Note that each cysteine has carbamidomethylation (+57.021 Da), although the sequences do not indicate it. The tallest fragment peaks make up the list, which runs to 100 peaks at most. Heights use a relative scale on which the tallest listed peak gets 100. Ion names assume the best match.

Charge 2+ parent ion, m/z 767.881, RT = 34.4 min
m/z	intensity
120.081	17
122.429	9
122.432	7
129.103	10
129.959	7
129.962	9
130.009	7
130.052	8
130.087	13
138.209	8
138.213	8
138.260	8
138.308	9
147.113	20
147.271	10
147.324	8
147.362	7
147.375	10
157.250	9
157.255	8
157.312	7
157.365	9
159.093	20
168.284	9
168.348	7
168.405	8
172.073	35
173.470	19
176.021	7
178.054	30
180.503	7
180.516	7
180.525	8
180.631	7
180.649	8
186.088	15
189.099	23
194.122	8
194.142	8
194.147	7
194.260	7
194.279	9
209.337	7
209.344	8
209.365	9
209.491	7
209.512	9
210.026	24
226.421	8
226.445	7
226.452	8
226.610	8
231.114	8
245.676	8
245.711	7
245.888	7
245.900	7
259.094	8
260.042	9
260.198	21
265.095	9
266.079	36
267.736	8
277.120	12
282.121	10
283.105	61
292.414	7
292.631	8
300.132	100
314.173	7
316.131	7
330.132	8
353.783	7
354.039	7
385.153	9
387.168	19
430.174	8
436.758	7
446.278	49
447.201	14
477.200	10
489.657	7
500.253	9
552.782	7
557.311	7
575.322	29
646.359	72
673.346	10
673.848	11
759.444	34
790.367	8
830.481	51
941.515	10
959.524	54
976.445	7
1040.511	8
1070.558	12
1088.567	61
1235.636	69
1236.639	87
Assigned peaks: 147.113 = y1, 260.198 = y2, 446.278 = y3, 575.322 = y4, 646.359 = y5, 759.444 = y6, 830.481 = y7, 959.524 = y8, 1088.567 = y9, 1235.636 = y10, 172.073 = b2, 300.132 = b3, 447.201 = b4, 129.103 = y1-H2O, 130.087 = y1-NH3, 557.311 = y4-H2O, 941.515 = y8-H2O, 1070.558 = y9-H2O, 673.346 = y11-H2O++, 282.121 = b3-H2O, 283.105 = b3-NH3, 430.174 = b4-NH3, 186.088 = internal GQ, 259.094 = internal EE, 277.120 = internal FE, 314.173 = internal EAI, 316.131 = internal EW, 330.132 = internal EEA, 387.168 = internal AEW, 477.200 = internal FEEA, 500.253 = internal IAEW, 120.081 = immonium F, 159.093 = immonium W, 673.848 = y11-H2O++ isotope, 1236.639 = y10 isotope
Ranked matches:
#1 NGQFEEAIAEWLK (prob. 0.99)
Mods: none | Molecular formula: C70H103N17O22 | Bond coverage: 11 of 12 | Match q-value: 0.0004 | Protein's organism: Kuenenia stuttgartiensis | Measured neutral mass: 1533.747 Da

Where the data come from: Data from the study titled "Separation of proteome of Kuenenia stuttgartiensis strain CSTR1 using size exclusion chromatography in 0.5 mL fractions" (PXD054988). Derived from Candidatus Kuenenia stuttgartensis. Experimental condition: run type: fraction series; strain: CSTR1; material: cell extract; extract: size exclusion fraction F4 (0.5 mL); fraction: F4. The digest was prepared with trypsin. Instrument: Orbitrap Fusion; fragmentation: HCD.